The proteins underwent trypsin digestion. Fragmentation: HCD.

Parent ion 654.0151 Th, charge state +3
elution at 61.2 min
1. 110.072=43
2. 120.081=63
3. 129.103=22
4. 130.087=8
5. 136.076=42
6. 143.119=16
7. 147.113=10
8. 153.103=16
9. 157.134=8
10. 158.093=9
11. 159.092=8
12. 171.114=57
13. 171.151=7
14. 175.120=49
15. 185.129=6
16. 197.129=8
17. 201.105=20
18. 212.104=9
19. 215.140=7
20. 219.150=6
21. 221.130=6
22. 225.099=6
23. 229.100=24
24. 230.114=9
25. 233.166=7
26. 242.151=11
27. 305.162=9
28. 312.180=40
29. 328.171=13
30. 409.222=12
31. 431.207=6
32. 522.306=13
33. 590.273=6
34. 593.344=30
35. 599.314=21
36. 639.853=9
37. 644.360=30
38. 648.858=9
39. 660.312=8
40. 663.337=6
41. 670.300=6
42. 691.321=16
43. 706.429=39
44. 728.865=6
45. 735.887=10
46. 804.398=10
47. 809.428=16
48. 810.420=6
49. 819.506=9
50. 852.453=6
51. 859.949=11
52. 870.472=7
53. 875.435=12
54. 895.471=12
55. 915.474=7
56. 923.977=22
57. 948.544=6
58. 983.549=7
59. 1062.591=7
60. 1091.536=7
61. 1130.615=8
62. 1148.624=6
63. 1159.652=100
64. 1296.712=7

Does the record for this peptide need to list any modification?
No, nothing to report.

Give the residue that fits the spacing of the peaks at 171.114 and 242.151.
The spacing of 71.037 matches alanine (A), whose residue mass is 71.037.

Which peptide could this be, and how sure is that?
LGATFSSHPNELIALFSR
Estimated confidence: secure, 99%

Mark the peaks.
110.07 = imm(H), 120.08 = imm(F), 143.12 = a2, 153.10 = b2-H2O, 157.13 = internal IA-CO, 158.09 = y1-NH3, 171.11 = b2, 175.12 = y1, 185.13 = internal IA, 212.10 = internal PN, 225.10 = internal SH, 230.11 = internal GAT, 242.15 = b3, 409.22 = y3, 522.31 = y4, 593.34 = y5, 639.85 = y11-H2O++, 648.86 = y11++, 706.43 = y6, 735.89 = y13++, 809.43 = y14++, 819.51 = y7, 859.95 = y15++, 895.47 = y16++, 915.47 = y17-NH3++, 923.98 = y17++, 948.54 = y8, 1062.59 = y9, 1159.65 = y10, 1296.71 = y11

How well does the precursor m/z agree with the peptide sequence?
Using the theoretical m/z of 654.0144, one obtains an error of +1.0 ppm.

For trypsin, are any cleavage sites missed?
Missed cleavages: none.

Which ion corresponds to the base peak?
That's y10 at m/z 1159.652, in other words the last 10 residues (PNELIALFSR), charge 1+.